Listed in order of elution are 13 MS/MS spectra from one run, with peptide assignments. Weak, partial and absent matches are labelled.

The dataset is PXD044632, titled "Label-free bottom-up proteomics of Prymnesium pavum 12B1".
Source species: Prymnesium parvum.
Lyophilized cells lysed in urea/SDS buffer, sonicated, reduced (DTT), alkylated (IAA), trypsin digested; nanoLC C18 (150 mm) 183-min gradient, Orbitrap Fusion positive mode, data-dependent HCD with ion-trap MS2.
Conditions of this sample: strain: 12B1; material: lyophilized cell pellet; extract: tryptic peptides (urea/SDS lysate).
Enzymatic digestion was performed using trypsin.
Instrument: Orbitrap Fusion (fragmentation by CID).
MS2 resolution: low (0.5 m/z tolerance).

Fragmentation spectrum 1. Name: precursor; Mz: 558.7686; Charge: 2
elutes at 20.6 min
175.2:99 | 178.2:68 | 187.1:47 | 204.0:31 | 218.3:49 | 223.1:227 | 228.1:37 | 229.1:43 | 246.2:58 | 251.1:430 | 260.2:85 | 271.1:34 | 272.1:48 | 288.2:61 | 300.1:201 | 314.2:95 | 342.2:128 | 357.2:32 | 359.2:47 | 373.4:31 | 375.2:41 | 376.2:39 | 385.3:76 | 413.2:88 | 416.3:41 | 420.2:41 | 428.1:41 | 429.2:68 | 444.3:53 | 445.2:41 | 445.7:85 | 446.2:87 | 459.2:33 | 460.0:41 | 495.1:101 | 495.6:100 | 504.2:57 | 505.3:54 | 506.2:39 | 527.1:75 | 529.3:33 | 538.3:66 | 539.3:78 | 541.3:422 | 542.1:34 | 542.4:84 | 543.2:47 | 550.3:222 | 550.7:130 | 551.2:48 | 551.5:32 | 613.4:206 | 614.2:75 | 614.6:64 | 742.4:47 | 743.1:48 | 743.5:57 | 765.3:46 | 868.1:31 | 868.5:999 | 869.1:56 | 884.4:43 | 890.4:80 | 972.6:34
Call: no reliable match

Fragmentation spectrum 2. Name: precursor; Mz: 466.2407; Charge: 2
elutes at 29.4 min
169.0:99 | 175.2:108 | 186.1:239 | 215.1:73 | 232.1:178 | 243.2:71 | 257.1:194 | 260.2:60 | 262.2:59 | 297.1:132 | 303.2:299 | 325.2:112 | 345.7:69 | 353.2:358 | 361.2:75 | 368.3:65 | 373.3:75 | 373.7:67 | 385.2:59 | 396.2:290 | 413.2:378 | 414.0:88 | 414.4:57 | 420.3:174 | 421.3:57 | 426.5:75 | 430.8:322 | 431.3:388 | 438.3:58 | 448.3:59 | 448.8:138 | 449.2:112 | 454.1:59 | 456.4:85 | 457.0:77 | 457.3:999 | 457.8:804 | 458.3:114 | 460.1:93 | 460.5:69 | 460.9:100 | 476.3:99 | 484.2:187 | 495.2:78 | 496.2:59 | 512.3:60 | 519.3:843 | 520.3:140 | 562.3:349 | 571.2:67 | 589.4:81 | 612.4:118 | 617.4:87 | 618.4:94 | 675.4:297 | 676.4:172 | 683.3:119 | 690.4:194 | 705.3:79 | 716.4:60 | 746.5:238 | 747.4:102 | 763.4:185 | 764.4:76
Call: ANAGVVNMR [high, 95%]
Labelled peaks: 175.2 (y1 +R); 420.3 (y3 +NM); 519.3 (y4 +V); 260.2 (y4²⁺); 618.4 (y5 +V); 675.4 (y6 +G); 746.5 (y7 +A); 373.7 (y7²⁺); 430.8 (y8²⁺ +N); 186.1 (b2 +AN); 257.1 (b3 +A); 413.2 (b5 +GV); 512.3 (b6 +V); 169.0 (b2-NH3); 297.1 (b4-NH3); 396.2 (b5-NH3); 495.2 (b6-NH3); 385.2 (a5); 457.3 (prec-H2O²⁺); 414.0 (b5 isotope); 421.3 (y3 isotope); 520.3 (y4 isotope); 676.4 (y6 isotope); 747.4 (y7 isotope)

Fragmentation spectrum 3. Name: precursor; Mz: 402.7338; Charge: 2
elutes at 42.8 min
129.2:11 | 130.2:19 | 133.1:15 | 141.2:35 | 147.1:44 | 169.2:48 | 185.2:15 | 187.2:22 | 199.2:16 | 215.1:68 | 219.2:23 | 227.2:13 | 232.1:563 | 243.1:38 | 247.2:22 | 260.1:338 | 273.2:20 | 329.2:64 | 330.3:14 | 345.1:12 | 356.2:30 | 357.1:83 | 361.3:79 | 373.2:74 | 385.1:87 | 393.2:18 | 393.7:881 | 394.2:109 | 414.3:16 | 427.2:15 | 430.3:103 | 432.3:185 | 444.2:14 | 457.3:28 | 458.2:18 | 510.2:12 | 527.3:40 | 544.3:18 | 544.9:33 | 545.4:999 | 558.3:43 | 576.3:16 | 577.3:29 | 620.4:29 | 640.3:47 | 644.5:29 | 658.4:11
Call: C[+57.0215]VLATIK [high, 90%]
Labelled peaks: 147.1 (y1 +K); 361.3 (y3 +TI); 432.3 (y4 +A); 545.4 (y5 +L); 644.5 (y6 +V); 373.2 (b3 +C[+57.0215]VL); 356.2 (b3-NH3); 640.3 (b6-H2O); 232.1 (a2); 260.1 (b2 or y2); 393.7 (prec-H2O²⁺)

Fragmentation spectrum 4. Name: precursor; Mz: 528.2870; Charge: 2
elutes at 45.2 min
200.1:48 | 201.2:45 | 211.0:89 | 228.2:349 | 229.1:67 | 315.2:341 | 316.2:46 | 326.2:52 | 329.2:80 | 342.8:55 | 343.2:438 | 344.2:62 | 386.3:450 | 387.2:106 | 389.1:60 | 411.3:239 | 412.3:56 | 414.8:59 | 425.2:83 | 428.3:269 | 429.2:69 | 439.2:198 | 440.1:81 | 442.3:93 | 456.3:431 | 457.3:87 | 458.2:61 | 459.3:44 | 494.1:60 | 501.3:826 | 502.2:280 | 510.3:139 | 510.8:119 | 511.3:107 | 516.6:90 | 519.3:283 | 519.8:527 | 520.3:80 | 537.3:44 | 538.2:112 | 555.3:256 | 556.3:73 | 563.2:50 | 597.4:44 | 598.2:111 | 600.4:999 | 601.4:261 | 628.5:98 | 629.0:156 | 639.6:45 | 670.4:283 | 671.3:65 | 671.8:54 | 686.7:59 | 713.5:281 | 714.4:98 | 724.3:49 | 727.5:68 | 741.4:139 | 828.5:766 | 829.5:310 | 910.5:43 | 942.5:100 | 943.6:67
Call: IRWVDGPGR [moderate, 75%]
Labelled peaks: 329.2 (y3 +PGR); 386.3 (y4 +G); 501.3 (y5 +D); 600.4 (y6 +V); 942.5 (y8 +RW); 456.3 (b3 +IRW); 555.3 (b4 +V); 670.4 (b5 +D); 727.5 (b6 +G); 439.2 (b3-NH3); 537.3 (b4-H2O); 538.2 (b4-NH3); 428.3 (a3); 519.8 (prec-H2O²⁺); 387.2 (y4 isotope); 440.1 (b3-NH3 isotope); 457.3 (b3 isotope); 502.2 (y5 isotope); 556.3 (b4 isotope); 601.4 (y6 isotope); 671.3 (b5 isotope); 943.6 (y8 isotope)

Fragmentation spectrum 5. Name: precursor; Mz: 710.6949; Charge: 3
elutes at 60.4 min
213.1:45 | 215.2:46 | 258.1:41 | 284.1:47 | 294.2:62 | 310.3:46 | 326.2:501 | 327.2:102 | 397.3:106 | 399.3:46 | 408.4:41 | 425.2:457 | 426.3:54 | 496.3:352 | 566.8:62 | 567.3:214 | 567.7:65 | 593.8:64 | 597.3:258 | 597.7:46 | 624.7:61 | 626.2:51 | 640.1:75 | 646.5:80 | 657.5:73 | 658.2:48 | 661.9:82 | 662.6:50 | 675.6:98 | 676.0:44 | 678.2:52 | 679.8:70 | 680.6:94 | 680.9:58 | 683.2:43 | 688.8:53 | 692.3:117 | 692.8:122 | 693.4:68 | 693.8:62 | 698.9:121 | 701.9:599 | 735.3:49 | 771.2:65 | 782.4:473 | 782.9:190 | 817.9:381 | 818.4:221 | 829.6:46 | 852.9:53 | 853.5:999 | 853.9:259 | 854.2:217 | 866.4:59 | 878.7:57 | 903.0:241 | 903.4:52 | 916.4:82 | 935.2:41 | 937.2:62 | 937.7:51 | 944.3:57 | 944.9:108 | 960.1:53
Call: DPLVAAPSQLNTSTHPQPEK [high, 90%]
Labelled peaks: 735.3 (y6); 782.4 (y14²⁺); 817.9 (y15²⁺ +A); 853.5 (y16²⁺ +A); 903.0 (y17²⁺ +V); 213.1 (b2 +DP); 326.2 (b3 +L); 425.2 (b4 +V); 496.3 (b5 +A); 567.3 (b6 +A); 258.1 (y2-H2O); 397.3 (a4); 426.3 (b4 isotope)

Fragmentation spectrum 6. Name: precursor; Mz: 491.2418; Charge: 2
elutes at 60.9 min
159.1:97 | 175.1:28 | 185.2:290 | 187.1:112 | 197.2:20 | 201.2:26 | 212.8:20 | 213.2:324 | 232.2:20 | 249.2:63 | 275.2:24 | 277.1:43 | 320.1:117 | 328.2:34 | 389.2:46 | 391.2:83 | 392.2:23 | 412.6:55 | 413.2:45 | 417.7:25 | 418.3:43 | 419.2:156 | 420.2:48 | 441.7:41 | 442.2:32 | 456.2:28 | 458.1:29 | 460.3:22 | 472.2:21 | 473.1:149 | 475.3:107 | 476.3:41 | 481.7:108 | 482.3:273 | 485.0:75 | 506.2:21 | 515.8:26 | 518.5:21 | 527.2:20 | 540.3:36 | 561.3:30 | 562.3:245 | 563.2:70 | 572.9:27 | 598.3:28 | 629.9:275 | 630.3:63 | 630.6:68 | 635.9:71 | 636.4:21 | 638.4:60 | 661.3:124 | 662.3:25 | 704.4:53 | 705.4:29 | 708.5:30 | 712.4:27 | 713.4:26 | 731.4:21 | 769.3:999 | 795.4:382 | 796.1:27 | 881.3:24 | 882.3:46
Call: VIGGDSMFR [high, 85%]
Labelled peaks: 175.1 (y1 +R); 540.3 (y4 +SMF); 712.4 (y6 +GD); 769.3 (y7 +G); 882.3 (y8 +I); 213.2 (b2 +VI); 442.2 (b5 +GGD); 185.2 (a2); 482.3 (prec-H2O²⁺)

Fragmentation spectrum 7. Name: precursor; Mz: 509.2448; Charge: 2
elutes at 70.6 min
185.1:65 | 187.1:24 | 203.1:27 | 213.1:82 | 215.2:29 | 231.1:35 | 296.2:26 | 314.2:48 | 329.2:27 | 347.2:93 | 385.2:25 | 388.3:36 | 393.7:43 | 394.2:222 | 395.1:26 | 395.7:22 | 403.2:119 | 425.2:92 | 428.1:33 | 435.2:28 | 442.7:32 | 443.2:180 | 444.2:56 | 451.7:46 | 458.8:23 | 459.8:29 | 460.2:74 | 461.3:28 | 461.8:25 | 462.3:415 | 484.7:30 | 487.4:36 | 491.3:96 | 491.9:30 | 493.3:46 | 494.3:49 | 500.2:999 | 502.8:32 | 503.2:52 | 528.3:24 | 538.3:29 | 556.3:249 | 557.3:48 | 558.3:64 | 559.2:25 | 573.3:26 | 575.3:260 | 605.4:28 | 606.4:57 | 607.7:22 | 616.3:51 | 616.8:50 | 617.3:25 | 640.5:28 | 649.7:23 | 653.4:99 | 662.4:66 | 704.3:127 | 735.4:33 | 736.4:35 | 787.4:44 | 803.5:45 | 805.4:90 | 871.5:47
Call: unassigned

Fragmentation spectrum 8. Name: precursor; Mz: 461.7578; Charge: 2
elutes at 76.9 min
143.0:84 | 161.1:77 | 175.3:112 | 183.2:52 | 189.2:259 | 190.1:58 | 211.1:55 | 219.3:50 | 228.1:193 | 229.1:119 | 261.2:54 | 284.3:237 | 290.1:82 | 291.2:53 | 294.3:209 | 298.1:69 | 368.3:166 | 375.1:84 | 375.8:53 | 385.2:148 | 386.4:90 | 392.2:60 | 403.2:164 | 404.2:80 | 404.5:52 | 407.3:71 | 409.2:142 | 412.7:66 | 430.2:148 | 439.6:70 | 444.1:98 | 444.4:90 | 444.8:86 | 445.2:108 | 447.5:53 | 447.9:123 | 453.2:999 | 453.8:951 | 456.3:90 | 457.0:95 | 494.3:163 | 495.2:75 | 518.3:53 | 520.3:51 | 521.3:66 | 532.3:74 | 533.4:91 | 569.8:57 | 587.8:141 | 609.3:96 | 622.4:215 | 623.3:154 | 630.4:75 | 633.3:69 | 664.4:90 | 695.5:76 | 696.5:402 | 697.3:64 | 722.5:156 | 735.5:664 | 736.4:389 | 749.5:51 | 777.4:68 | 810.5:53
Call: no confident match

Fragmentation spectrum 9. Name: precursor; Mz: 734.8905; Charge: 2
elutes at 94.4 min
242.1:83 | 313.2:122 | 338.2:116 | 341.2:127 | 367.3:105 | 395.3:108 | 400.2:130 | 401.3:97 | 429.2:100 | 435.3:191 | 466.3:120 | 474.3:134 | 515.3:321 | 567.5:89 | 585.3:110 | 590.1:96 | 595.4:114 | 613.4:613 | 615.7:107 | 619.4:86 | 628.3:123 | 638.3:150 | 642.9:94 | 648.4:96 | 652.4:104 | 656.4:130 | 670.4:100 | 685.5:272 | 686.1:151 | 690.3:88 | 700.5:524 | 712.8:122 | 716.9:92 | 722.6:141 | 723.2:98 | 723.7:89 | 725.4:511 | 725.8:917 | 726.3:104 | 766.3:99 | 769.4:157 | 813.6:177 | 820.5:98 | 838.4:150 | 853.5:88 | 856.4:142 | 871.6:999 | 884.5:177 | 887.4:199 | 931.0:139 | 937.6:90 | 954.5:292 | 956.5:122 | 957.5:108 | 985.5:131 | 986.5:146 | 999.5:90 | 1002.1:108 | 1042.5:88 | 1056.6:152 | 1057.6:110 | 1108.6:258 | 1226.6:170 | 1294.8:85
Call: EGGPPFALSPELVR [high, 95%]
Labelled peaks: 613.4 (y5); 700.5 (y6 +S); 813.6 (y7 +L); 884.5 (y8 +A); 670.4 (y13²⁺); 341.2 (b4); 585.3 (b6 +PF); 656.4 (b7 +A); 769.4 (b8 +L); 856.4 (b9 +S); 1294.8 (b13); 595.4 (y5-H2O); 638.3 (b7-H2O); 838.4 (b9-H2O); 313.2 (a4); 628.3 (a7); 725.8 (prec-H2O²⁺)

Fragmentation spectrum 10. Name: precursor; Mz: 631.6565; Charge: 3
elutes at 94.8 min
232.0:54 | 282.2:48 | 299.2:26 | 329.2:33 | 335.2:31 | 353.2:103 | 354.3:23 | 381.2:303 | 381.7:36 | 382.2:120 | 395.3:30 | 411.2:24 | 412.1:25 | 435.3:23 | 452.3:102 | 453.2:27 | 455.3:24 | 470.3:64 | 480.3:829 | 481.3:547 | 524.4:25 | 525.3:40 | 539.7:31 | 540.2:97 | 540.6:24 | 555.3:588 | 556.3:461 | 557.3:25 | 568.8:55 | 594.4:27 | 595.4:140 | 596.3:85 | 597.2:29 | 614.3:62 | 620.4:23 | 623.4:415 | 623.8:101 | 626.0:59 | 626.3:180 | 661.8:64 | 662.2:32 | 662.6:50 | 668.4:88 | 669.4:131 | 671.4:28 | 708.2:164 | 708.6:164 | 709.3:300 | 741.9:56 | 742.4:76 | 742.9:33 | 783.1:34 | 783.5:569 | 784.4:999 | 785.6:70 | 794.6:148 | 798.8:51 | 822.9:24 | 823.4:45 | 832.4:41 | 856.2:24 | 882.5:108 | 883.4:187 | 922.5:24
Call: EPALEGEPSLAMLHSRR [moderate, 70%]
Labelled peaks: 555.3 (y4); 668.4 (y5 +L); 452.3 (y12³⁺); 741.9 (y13²⁺ +E); 882.5 (y16²⁺ +PAL); 411.2 (b4); 540.2 (b5 +E); 823.4 (b8 +GEP); 708.2 (b7-H2O)

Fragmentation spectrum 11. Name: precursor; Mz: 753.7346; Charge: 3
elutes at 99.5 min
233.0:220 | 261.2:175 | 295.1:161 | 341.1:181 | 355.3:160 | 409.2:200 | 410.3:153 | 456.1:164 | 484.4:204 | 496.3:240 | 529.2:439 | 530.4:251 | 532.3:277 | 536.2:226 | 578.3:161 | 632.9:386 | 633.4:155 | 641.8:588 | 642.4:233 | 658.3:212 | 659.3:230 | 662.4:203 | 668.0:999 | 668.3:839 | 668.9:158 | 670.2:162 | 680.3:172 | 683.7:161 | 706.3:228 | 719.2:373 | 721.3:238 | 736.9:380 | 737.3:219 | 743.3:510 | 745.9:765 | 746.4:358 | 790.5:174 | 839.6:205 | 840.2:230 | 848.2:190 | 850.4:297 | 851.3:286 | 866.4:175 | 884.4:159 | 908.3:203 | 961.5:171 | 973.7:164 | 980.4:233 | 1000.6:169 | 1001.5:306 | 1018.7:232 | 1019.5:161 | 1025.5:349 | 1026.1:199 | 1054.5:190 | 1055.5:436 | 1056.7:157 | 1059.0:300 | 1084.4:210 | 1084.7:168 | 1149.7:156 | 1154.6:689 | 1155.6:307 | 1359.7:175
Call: none found

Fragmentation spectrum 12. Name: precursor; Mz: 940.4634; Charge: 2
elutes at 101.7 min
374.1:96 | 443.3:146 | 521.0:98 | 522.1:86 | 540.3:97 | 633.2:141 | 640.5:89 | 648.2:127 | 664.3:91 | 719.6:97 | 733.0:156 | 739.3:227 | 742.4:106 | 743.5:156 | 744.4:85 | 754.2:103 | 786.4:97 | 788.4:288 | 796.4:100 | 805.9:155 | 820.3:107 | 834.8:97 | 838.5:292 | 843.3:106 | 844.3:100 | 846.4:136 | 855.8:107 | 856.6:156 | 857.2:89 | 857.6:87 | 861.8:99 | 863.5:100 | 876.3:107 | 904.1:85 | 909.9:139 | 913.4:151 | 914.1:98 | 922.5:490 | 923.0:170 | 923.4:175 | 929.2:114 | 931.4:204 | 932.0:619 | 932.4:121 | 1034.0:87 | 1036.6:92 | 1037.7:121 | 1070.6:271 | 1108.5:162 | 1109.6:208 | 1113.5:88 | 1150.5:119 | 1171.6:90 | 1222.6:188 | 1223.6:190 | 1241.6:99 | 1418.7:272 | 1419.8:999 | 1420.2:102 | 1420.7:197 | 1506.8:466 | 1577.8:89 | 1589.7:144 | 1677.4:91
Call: unidentified

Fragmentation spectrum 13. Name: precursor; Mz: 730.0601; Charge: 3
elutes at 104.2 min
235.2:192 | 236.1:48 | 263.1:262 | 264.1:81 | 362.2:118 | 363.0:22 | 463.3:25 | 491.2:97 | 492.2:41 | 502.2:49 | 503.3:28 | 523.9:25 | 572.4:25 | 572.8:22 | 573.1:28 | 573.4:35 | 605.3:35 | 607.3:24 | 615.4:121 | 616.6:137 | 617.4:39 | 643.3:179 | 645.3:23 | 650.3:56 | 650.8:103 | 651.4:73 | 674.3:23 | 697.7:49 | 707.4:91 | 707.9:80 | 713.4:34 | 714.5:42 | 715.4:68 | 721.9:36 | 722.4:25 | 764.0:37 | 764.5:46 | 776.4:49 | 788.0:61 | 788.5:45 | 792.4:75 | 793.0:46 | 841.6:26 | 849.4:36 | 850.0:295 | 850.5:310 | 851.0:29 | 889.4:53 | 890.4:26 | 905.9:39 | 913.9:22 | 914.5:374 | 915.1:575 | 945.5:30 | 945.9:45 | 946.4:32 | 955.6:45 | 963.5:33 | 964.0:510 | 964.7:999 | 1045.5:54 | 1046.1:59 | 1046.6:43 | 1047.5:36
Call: no peptide assigned